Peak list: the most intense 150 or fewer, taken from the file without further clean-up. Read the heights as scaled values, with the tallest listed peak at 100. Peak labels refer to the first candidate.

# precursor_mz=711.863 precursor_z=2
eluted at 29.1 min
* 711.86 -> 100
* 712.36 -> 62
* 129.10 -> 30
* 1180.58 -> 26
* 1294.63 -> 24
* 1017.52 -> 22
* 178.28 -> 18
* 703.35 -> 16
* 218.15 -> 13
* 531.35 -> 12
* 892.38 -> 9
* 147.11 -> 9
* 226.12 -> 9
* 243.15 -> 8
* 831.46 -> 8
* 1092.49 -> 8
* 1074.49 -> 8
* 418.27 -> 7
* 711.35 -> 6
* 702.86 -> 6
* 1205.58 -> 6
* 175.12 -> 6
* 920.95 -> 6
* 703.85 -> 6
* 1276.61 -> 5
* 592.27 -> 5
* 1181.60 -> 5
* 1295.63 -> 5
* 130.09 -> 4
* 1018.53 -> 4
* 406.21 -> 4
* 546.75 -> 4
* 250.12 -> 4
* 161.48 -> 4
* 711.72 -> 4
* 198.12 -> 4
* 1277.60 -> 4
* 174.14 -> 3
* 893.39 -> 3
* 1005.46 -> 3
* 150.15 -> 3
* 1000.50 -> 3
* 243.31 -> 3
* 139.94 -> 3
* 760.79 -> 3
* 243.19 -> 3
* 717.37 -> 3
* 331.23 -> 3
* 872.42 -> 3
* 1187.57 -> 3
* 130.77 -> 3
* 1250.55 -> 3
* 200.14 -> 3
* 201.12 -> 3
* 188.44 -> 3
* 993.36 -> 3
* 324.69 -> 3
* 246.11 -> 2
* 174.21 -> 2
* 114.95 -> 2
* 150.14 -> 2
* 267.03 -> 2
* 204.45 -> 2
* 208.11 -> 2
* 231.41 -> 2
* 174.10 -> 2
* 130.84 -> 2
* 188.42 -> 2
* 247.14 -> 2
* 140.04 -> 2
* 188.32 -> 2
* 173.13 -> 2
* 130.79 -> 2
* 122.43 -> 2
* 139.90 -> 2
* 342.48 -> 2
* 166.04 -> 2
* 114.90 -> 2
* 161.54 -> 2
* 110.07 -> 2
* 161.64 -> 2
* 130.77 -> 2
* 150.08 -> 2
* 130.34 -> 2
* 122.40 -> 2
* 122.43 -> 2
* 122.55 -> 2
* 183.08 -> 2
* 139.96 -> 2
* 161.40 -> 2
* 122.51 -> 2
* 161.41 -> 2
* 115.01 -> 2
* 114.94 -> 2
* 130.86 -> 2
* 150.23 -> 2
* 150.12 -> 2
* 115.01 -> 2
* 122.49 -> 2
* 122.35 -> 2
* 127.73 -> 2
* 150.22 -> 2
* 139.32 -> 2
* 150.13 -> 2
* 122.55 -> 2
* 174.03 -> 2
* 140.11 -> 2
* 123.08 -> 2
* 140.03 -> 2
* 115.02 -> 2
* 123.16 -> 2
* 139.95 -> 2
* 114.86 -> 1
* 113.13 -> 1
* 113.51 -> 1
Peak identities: 147.11 [y1 +K]; 218.15 [y2 +A]; 331.23 [y3 +L]; 418.27 [y4 +S]; 531.35 [y5 +L]; 831.46 [y8 +NAD]; 1017.52 [y10 +GE]; 1180.58 [y11 +Y]; 1294.63 [y12 +N]; 243.15 [b2 +KN]; 406.21 [b3 +Y]; 592.27 [b5 +GE]; 892.38 [b8 +NAD]; 1005.46 [b9 +L]; 1092.49 [b10 +S]; 546.75 [b10(2+)]; 1205.58 [b11 +L]; 1276.61 [b12 +A]; 129.10 [y1-18]; 130.09 [y1-17]; 200.14 [y2-18]; 201.12 [y2-17]; 1000.50 [y10-17]; 226.12 [b2-17]; 1074.49 [b10-18]; 1187.57 [b11-18]; 702.86 [parent-18(2+)]; 703.35 [parent-17(2+)]; 711.86 [parent(2+)]; 703.85 [parent-17(2+)+i]; 712.36 [parent(2+)+i]; 893.39 [b8+i]; 1018.53 [y10+i]; 1295.63 [y12+i]
Best hit: KNYGENADLSLAK
ID confidence: high
Runners-up: none in contention
Modifications: none
Calculated mass: 1421.7151 Da
Share of listed intensity explained: 68%
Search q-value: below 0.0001
Organism: Homo sapiens
Measured neutral mass: 1421.711 Da
Order not fixed by the main ion series: G4-E5, N6-D8

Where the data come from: Sample source (organism): Homo sapiens. Recorded for this sample: strain: U2OS; material: cells; genotype: overexpression of TMEM55B-GFP; extract: GFP immunoprecipitation, gel bands. The enzyme used for digestion was trypsin. The spectra come from Orbitrap Fusion Lumos, and fragmentation was by HCD.